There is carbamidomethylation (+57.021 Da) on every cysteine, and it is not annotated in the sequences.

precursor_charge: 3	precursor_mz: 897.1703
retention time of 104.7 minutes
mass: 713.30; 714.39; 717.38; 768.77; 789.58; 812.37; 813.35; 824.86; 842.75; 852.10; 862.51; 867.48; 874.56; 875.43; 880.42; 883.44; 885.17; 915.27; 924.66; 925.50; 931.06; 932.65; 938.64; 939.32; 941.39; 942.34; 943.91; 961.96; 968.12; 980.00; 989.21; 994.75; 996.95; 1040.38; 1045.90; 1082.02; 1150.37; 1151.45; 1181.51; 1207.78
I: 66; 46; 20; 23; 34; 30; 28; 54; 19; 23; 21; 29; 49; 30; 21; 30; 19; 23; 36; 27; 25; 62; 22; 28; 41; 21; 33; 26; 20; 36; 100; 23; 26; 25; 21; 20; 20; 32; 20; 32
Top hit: FGLAHLMALGLGPWLAVEVPDLIQK via the M+1 peak
Estimated confidence: very likely
Competing matches: none
Elemental formula: C128H202N30O31S
Neutral mass: 2688.489 Da (M+1 peak)
Order taken from the database: F1-H5, L6-A8, L9-G12, P13-L15, P20-L22, Q24-K25
Fragment matches: 713.30 [y6], 812.37 [y7 +V], 941.39 [y8 +E], 1040.38 [y9 +V], 924.66 [y17^2], 1082.02 [y20^2 +LMA], 1181.51 [b12], 789.58 [b15^2 +PWL], 824.86 [b16^2 +A], 874.56 [b17^2 +V], 939.32 [b18^2 +E], 1151.45 [b22^2], 1207.78 [b23^2 +I], 942.34 [y8+i]

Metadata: The sample was digested using trypsin. Method used for fragmentation: CID. Fragment m/z values are accurate only to about 0.5.